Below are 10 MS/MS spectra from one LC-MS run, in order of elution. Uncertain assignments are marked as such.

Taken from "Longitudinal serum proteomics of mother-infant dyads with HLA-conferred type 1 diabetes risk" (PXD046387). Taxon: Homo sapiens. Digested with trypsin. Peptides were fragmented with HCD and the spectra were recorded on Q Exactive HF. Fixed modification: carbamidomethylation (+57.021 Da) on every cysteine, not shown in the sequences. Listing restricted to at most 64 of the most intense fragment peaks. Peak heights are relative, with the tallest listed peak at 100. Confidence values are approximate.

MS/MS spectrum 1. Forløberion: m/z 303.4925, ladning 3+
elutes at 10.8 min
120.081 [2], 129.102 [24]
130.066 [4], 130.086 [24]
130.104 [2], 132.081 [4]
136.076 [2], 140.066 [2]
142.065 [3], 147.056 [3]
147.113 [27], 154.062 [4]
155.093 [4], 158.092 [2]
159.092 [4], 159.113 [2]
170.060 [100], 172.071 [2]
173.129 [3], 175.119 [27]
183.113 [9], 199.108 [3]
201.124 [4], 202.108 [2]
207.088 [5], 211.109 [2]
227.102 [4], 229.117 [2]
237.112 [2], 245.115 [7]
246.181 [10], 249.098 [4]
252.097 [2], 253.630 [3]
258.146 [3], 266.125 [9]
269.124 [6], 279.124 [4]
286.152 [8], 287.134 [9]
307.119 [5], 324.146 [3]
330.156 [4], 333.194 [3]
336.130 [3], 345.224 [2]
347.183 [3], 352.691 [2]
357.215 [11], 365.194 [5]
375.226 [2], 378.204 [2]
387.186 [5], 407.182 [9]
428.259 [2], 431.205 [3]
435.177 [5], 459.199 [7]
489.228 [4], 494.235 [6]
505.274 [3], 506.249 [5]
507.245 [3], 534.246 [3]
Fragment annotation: 129.10 [y1-H2O] | 130.09 [y1-NH3] | 130.10 [y1-H2O isotope] | 147.11 [y1] | 159.09 [W immonium] | 246.18 [y2] | 324.15 [b2] | 352.69 [y6-H2O^2] | 357.22 [y3-H2O] | 375.23 [y3] | 407.18 [a3] | 435.18 [b3] | 506.25 [a4] | 534.25 [b4]
Peptide call: WHQ(-nh3)VEVK
Est. probability: 0.75
Lower-ranked matches: none found
Neutral mass: 907.456 Da

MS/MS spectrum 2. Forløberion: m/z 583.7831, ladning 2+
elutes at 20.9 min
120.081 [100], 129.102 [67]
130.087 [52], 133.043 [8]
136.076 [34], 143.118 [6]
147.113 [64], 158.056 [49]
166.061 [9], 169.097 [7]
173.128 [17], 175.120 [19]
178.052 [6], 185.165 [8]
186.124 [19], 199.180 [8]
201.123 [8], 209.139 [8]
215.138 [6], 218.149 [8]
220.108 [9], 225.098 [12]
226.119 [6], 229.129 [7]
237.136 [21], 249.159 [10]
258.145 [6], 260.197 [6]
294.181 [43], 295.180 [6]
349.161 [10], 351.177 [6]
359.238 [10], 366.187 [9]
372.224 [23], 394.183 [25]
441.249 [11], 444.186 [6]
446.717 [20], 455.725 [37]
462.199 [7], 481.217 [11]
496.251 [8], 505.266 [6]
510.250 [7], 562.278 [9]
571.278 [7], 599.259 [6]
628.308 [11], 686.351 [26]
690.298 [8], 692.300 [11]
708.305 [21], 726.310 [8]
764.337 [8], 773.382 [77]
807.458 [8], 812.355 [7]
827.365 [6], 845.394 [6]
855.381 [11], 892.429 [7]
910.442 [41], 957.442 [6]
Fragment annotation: 120.08 [F immonium] | 129.10 [y1-H2O] | 130.09 [y1-NH3] | 147.11 [y1] | 158.06 [b1] | 209.14 [VH-CO internal] | 225.10 [HS internal] | 229.13 [a2] | 237.14 [VH internal] | 294.18 [y2] | 366.19 [a3] | 394.18 [b3] | 441.25 [y3] | 446.72 [y8-H2O^2] | 455.73 [y8^2] | 481.22 [b4] | 496.25 [y9-H2O^2] | 686.35 [y6] | 708.31 [b7-H2O] | 726.31 [b7] | 773.38 [y7] | 855.38 [b8-H2O] | 892.43 [y8-H2O] | 910.44 [y8]
Peptide call: (carb)-NVHSGSTFFK
Est. probability: 0.90
Lower-ranked matches: none found
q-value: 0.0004 | Protein's organism: Homo sapiens | Neutral mass: 1165.552 Da

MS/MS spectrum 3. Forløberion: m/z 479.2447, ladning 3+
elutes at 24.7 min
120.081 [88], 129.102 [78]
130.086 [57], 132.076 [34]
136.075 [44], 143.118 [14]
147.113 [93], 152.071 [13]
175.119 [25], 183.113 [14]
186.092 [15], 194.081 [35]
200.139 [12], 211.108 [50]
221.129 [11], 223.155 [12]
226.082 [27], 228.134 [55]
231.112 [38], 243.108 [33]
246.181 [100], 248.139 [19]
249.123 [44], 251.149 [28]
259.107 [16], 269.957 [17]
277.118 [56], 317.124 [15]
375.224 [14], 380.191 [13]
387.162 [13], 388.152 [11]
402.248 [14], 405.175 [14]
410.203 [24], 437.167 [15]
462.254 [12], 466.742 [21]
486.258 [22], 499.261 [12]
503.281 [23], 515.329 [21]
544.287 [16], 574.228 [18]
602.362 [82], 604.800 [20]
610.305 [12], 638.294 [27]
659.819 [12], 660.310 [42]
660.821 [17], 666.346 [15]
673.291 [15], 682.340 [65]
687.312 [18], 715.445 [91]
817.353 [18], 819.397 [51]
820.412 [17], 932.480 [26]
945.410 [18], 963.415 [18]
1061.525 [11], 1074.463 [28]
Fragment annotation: 120.08 [F immonium] | 129.10 [y1-H2O] | 130.09 [y1-NH3] | 136.08 [Y immonium] | 147.11 [y1] | 200.14 [a2] | 211.11 [b2-NH3] | 228.13 [b2] | 246.18 [y2] | 249.12 [FE-CO internal] | 259.11 [FE-H2O internal] | 277.12 [FE internal] | 317.12 [H(ox)Y internal] | 375.22 [y3] | 405.18 [QFE internal] | 410.20 [y6^2] | 466.74 [y7^2] | 486.26 [y4-NH3] | 503.28 [y4] | 574.23 [H(ox)YQE internal] | 604.80 [y9^2] | 659.82 [y10-H2O^2] | 660.31 [y10-NH3^2] | 666.35 [y5] | 819.40 [y6] | 932.48 [y7]
Peptide call: VQFELH(ox)YQEVK
Est. probability: 0.70
Lower-ranked matches: none found
Neutral mass: 1434.712 Da

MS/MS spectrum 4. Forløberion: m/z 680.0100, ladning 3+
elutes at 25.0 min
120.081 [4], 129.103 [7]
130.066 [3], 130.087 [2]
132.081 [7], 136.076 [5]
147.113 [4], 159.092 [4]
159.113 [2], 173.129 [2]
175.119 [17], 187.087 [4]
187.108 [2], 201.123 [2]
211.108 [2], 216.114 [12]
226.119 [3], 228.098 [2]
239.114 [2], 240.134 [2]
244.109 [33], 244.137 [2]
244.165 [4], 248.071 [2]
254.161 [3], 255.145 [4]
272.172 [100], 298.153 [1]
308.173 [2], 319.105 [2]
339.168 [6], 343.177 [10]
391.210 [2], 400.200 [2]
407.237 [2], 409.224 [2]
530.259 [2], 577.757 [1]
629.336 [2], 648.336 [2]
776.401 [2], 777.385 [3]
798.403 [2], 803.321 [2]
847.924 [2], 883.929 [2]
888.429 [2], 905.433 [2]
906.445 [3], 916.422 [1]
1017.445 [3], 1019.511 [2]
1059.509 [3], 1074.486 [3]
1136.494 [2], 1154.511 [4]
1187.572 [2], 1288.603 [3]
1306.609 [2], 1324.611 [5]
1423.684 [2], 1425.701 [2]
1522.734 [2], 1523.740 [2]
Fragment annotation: 159.09 [W immonium] | 173.13 [IS-CO internal] | 175.12 [y1] | 201.12 [IS internal] | 216.11 [a2] | 239.11 [HT internal] | 244.11 [b2] | 254.16 [y2-H2O] | 255.15 [y2-NH3] | 272.17 [y2] | 308.17 [GIH internal] | 343.18 [b3] | 409.22 [GIHT internal] | 629.34 [y5] | 798.40 [y14^2] | 847.92 [y15^2] | 1074.49 [y9] | 1187.57 [y10] | 1288.60 [y11] | 1522.73 [b14] | 1523.74 [b14 isotope]
Peptide call: GWVVGIHTISDQDNKDPR as its M+1 isotope
Est. probability: 0.99
Lower-ranked matches: none found
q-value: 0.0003 | Protein's organism: Homo sapiens | Neutral mass: 2037.008 Da (M+1 peak)

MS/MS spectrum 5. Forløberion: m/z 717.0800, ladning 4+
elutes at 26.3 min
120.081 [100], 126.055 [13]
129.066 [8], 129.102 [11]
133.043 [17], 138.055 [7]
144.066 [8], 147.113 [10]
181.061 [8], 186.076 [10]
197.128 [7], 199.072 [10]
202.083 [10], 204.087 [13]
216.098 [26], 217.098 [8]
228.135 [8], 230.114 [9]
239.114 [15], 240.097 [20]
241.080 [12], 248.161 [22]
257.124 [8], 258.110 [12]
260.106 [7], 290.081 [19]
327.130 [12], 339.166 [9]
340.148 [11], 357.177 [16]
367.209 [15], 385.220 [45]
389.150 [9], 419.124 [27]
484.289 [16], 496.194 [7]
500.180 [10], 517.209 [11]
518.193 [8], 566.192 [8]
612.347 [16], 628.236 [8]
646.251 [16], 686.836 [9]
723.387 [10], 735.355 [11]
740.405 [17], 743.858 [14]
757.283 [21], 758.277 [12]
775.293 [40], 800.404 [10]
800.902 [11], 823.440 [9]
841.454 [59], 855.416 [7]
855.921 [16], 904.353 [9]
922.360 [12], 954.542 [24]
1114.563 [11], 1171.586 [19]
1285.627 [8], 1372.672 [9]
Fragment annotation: 120.08 [F immonium] | 129.10 [y1-H2O] | 133.04 [C(cam) immonium] | 147.11 [y1] | 202.08 [NS internal] | 216.10 [SQ internal] | 228.14 [LN internal] | 230.11 [a2] | 239.11 [HT internal] | 240.10 [b2-H2O] | 241.08 [b2-NH3] | 248.16 [y2] | 257.12 [QQ internal] | 258.11 [b2] | 260.11 [VC internal] | 290.08 [CE internal] | 339.17 [b3-H2O] | 340.15 [b3-NH3] | 357.18 [b3] | 367.21 [y3-H2O] | 385.22 [y3] | 389.15 [EVC internal] | 419.12 [CEE internal] | 484.29 [y4] | 500.18 [b4-NH3] | 517.21 [b4] | 518.19 [EVCE internal] | 566.19 [CEEF internal] | 612.35 [y5] | 628.24 [b5-H2O] | 646.25 [b5] | 686.84 [y12^2] | 740.41 [y6] | 743.86 [y13^2] | 757.28 [b6-H2O] | 775.29 [b6] | 800.40 [y14^2] | 800.90 [y14^2 isotope] | 823.44 [y7-H2O] | 841.45 [y7] | 855.42 [y15-H2O^2] | 855.92 [y15-NH3^2] | 904.35 [b7-H2O] | 922.36 [b7] | 954.54 [y8] | 1114.56 [y9] | 1171.59 [y10] | 1285.63 [y11] | 1372.67 [y12]
Peptide call: QEVCEEFSQQLNSNGCITQQVHTK as its M+1 isotope
Est. probability: 0.99
Lower-ranked matches: none found
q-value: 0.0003 | Protein's organism: Homo sapiens | Neutral mass: 2864.291 Da (M+1 peak)

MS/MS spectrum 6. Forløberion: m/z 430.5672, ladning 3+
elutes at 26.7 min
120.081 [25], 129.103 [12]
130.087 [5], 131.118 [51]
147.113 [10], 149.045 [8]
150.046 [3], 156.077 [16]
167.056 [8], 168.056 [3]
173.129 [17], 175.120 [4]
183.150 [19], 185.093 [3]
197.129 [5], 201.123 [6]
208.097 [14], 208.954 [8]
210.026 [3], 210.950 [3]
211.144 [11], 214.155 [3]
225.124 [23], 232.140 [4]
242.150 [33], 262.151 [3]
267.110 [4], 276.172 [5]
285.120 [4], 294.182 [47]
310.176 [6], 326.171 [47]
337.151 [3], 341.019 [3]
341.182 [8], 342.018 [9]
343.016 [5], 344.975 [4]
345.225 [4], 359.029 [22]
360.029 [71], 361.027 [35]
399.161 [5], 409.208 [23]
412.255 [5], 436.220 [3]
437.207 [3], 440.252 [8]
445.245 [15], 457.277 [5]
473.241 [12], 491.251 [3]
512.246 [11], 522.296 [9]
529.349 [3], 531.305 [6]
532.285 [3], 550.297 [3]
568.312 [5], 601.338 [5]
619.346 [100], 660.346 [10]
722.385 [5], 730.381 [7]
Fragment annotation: 156.08 [y1] | 185.09 [b2] | 267.11 [y2-H2O] | 285.12 [y2] | 341.18 [b4] | 399.16 [y3] | 412.26 [a5] | 440.25 [b5] | 512.25 [y4] | 550.30 [b6-H2O] | 568.31 [b6] | 722.39 [y6]
Peptide call: SPVGVQPILNEH
Est. probability: 0.90
Lower-ranked matches: none found
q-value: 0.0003 | Neutral mass: 1288.680 Da

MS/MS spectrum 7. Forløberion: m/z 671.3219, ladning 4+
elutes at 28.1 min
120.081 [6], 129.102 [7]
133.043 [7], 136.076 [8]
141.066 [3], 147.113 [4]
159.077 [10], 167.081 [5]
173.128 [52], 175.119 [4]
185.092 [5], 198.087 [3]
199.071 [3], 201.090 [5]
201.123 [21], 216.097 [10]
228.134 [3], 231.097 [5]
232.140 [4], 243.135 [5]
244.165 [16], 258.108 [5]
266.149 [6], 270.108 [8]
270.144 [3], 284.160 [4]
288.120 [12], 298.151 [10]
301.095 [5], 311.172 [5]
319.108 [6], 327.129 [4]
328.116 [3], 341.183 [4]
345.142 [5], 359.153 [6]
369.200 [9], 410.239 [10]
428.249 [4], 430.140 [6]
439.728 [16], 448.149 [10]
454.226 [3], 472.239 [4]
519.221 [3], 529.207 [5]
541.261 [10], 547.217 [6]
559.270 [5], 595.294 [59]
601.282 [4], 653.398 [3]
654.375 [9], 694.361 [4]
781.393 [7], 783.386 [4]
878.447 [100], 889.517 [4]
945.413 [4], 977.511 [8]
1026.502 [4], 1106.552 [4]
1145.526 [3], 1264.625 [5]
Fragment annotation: 133.04 [C(cam) immonium] | 141.07 [SA-H2O internal] | 159.08 [SA internal] | 167.08 [PS-H2O internal] | 173.13 [a2] | 175.12 [y1] | 185.09 [PS internal] | 198.09 [SQ-H2O internal] | 201.12 [b2] | 216.10 [SQ internal] | 231.10 [TE internal] | 232.14 [y2] | 243.14 [LE internal] | 258.11 [QE internal] | 266.15 [VPS-H2O internal] | 270.11 [SAE-H2O internal] | 270.14 [b3-H2O] | 284.16 [VPS internal] | 288.12 [SAE internal] | 298.15 [y5^2] | 301.10 [CGT-H2O internal] | 319.11 [CGT internal] | 327.13 [ESQ-H2O internal] | 341.18 [b4-H2O] | 345.14 [ESQ internal] | 359.15 [SAEA internal] | 369.20 [y3] | 439.73 [y8^2] | 448.15 [CGTE internal] | 541.26 [b6-H2O] | 559.27 [b6] | 595.29 [y5] | 694.36 [y6] | 781.39 [y7] | 783.39 [b8-H2O] | 878.45 [y8] | 977.51 [y9] | 1106.55 [y10] | 1145.53 [b11] | 1264.63 [y12]
Peptide call: TVSAEALESQELCGTEVPSVPEHGR
Est. probability: 0.99
Lower-ranked matches: none found
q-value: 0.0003 | Protein's organism: Homo sapiens | Neutral mass: 2681.258 Da

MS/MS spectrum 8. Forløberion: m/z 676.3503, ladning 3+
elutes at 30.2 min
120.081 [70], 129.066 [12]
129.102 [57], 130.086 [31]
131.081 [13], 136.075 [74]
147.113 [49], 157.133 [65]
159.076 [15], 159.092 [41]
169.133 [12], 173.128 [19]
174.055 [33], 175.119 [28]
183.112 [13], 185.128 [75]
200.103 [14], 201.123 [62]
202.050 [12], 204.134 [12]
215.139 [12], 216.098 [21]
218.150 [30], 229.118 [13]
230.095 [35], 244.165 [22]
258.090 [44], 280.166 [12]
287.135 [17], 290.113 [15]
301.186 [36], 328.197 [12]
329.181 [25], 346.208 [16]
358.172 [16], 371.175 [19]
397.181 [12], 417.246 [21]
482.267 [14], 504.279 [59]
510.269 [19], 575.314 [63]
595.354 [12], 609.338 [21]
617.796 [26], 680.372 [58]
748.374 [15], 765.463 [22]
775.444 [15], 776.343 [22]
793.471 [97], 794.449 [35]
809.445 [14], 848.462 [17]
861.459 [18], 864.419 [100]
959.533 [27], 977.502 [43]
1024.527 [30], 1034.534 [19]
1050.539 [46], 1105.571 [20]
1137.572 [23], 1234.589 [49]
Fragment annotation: 129.10 [y1-H2O] | 130.09 [y1-NH3] | 131.08 [AS-CO internal] | 147.11 [y1] | 157.13 [a2] | 159.08 [AS internal] | 159.09 [W immonium] | 185.13 [b2] | 200.10 [AQ internal] | 201.12 [y2-NH3] | 218.15 [y2] | 230.10 [PC-CO internal] | 258.09 [PC internal] | 287.14 [SAQ internal] | 290.11 [AW(diox) internal] | 328.20 [y3-H2O] | 329.18 [y3-NH3] | 346.21 [y3] | 358.17 [ASAQ internal] | 371.18 [LPC internal] | 397.18 [TTHG internal] | 417.25 [y4] | 504.28 [y5] | 575.31 [y6] | 617.80 [y11^2] | 680.37 [b7] | 775.44 [b8-H2O] | 864.42 [y8] | 977.50 [y9] | 1050.54 [b10] | 1234.59 [y11]
Peptide call: LAVTTHGLPCLAW(diox)ASAQAK
Est. probability: 0.90
Lower-ranked matches: none found
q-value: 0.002 | Protein's organism: Homo sapiens | Neutral mass: 2026.029 Da

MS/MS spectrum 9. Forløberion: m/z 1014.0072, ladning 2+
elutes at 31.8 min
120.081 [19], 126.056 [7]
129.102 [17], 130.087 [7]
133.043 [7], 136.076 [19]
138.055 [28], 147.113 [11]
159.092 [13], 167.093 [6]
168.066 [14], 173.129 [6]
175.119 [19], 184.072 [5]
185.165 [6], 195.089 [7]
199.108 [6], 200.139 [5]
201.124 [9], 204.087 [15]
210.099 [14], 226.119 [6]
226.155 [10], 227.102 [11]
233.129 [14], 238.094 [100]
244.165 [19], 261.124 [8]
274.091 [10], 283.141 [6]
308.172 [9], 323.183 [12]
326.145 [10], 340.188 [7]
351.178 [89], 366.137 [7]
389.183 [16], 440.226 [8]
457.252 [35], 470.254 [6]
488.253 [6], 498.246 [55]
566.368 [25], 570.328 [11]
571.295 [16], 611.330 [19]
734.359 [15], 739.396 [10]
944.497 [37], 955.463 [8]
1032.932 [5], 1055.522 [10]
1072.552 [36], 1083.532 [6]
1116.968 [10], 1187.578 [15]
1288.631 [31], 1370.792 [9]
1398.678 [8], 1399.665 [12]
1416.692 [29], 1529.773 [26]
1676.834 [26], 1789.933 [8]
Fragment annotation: 120.08 [F immonium] | 136.08 [Y immonium] | 175.12 [y1] | 210.10 [a2] | 226.12 [QP internal] | 238.09 [b2] | 283.14 [PGQ internal] | 323.18 [a3] | 351.18 [b3] | 440.23 [y4-NH3] | 457.25 [y4] | 470.25 [a4] | 488.25 [PIYN internal] | 498.25 [b4] | 571.30 [y5] | 611.33 [b5] | 734.36 [y6] | 739.40 [b6] | 944.50 [y8] | 955.46 [b8] | 1055.52 [y9-NH3] | 1072.55 [y9] | 1083.53 [b9] | 1187.58 [y10] | 1288.63 [y11] | 1398.68 [y12-H2O] | 1399.67 [y12-NH3] | 1416.69 [y12] | 1529.77 [y13] | 1676.83 [y14] | 1789.93 [y15]
Peptide call: (carb)-GHLFLQTDQPIYNPGQR
Est. probability: 0.90
Lower-ranked matches: none found
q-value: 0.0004 | Neutral mass: 2026.000 Da

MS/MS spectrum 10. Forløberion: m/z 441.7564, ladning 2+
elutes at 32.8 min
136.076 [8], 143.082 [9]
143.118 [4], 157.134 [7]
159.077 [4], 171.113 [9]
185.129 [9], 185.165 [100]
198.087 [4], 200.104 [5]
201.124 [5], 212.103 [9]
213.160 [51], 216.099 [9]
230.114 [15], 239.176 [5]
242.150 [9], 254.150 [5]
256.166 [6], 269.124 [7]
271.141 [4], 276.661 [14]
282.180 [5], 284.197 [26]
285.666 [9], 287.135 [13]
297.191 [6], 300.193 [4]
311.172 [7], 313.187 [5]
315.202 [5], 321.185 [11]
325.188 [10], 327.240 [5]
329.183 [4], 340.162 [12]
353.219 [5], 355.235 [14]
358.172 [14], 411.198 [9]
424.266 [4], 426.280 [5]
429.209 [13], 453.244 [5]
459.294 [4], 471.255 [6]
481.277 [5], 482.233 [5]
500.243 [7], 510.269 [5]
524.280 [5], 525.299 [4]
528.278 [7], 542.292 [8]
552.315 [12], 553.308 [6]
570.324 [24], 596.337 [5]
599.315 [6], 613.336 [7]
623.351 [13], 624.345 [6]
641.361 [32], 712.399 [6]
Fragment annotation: no assignments
Peptide call: unknown
Neutral mass: 881.498 Da